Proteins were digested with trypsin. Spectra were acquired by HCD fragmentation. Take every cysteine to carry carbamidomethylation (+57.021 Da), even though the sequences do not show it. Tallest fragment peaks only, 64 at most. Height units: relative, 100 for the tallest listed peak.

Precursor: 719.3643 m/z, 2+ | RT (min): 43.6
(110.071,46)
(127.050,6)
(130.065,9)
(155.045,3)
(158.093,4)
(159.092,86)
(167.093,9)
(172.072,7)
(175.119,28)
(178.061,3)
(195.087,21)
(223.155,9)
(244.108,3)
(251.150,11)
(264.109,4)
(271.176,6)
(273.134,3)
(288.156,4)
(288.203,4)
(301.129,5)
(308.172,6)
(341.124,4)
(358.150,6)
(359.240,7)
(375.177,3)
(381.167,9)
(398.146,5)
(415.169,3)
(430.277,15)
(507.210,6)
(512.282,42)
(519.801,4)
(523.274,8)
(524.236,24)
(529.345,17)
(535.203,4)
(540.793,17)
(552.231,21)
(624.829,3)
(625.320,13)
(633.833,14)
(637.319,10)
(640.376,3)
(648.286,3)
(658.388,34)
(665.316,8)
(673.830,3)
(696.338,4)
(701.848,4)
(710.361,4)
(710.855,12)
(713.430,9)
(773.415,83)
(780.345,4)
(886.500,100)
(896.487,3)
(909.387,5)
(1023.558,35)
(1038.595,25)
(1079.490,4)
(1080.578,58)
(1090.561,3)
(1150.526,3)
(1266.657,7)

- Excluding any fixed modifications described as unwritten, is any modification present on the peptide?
  Yes. Present: deamidation on Q8.

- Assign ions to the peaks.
  175.119  y1
288.203  y2
359.240  y3
430.277  y4
529.345  y5
658.388  y6
773.415  y7
886.500  y8
1023.558  y9
512.282  y9^2
1080.578  y10
540.793  y10^2
1266.657  y11
633.833  y11^2
172.072  b2
358.150  b3
415.169  b4
552.231  b5
665.316  b6
780.345  b7
909.387  b8
1079.490  b10
1150.526  b11
158.093  y1-NH3
271.176  y2-NH3
624.829  y11-H2O^2
625.320  y11-NH3^2
155.045  b2-NH3
341.124  b3-NH3
398.146  b4-NH3
535.203  b5-NH3
648.286  b6-NH3
524.236  a5
637.319  a6
710.361  precursor-H2O^2
710.855  precursor-NH3^2
167.093  internal GH-CO
195.087  internal GH
223.155  internal HL-CO
244.108  internal WG
251.150  internal HL
273.134  internal NW-CO
301.129  internal NW
308.172  internal GHL
381.167  internal WGH
110.071  Imm-H
159.092  Imm-W

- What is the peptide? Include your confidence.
  GNWGHLDQ(deam)VAALR (0.99)

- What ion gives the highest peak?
  mz=886.500; ion=y8; description=the last 8 residues (LDQVAALR), charge 1+